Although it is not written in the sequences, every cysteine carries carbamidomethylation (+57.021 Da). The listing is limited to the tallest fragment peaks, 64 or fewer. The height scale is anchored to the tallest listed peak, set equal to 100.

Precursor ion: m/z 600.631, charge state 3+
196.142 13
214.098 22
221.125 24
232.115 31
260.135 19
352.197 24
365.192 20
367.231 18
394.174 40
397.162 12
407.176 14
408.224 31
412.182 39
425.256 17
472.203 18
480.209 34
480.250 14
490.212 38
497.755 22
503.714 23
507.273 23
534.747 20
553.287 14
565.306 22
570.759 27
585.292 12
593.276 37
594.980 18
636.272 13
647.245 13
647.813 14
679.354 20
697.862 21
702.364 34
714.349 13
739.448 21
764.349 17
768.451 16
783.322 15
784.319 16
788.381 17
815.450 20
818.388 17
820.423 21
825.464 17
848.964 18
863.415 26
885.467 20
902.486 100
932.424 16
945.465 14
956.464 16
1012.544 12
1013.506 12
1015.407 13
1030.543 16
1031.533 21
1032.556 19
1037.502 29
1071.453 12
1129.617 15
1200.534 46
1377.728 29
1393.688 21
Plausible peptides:
1. CVFTYVQSLYNHLR [99%]
Mods: only the fixed ones | Elemental formula: C82H122N22O22S | Calculated mass: 1798.8825 Da | Matched intensity: 36% | Bond coverage: 8 of 13 | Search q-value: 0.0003 | Observed mass: 1798.871 Da | Order not shown by the fragments: V2-F3, T4-Y5, Y10-N11, H12-R14
Fragment annotation: 232.115 a(2); 365.192 NHL internal; 394.174 FTY-18 internal; 407.176 b(3); 408.224 y(6)^2; 412.182 FTY internal; 425.256 y(3); 490.212 b(4)-18; 565.306 y(9)^2; 702.364 y(5); 815.450 y(6); 820.423 y(13)^2; 885.467 y(7)-17; 902.486 y(7); 1012.544 y(8)-18; 1013.506 y(8)-17; 1030.543 y(8); 1129.617 y(9)

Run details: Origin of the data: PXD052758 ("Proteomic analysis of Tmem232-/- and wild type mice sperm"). Origin (species): Mus musculus. Experimental condition: material: sperm from caudal epididymis; time: 8 weeks old; multiplexed genotypes: Tmem232 knockout and wild type. Proteins were proteolysed with trypsin. The instrument was timsTOF Pro. Fragments with a clear isotope pattern were recalculated as singly charged ions.